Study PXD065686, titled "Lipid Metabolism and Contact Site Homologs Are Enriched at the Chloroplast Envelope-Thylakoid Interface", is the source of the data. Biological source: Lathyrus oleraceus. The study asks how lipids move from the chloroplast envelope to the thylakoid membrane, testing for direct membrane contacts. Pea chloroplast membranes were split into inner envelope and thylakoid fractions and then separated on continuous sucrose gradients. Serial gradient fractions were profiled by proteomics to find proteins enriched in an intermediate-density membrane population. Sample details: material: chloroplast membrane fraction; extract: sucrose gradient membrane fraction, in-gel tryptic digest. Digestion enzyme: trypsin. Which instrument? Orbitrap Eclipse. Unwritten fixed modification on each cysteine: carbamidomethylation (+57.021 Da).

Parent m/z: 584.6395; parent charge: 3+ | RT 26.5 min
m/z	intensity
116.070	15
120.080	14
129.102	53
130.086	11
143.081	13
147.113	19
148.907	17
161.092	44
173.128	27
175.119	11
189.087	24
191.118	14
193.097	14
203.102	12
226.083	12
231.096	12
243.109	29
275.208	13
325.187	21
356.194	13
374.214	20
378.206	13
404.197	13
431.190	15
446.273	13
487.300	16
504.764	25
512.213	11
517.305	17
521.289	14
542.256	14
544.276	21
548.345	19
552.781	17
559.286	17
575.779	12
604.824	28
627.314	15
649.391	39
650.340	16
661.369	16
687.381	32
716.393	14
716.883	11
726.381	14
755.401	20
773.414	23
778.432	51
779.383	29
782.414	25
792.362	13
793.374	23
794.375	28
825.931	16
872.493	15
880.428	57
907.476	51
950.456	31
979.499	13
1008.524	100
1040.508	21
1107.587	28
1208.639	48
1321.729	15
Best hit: TSNQLTVTEETSSVKK
How sure: confident
Modifications: none
Calculated mass: 1750.8949 Da
Bond coverage: 12 of 15
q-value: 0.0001
Species: Pisum sativum
Order not fixed by the main ion series: N3-Q4, S12-V14
Labelled peaks: 129.102 [y1-18]; 130.086 [y1-17]; 147.113 [y1]; 161.092 [a2]; 189.087 [b2]; 203.102 [int(TE-28)]; 231.096 [int(TE)]; 243.109 [int(NQ)]; 275.208 [y2]; 356.194 [int(NQL)]; 431.190 [b4]; 504.764 [y9^2]; 544.276 [b5]; 548.345 [y5]; 604.824 [y11^2]; 627.314 [b6-18]; 649.391 [y6]; 661.369 [y12^2]; 716.393 [y13-18^2]; 716.883 [y13-17^2]; 726.381 [b7-18]; 773.414 [y14-18^2]; 778.432 [y7]; 782.414 [y14^2]; 825.931 [y15^2]; 907.476 [y8]; 1008.524 [y9]; 1107.587 [y10]; 1208.639 [y11]; 1321.729 [y12]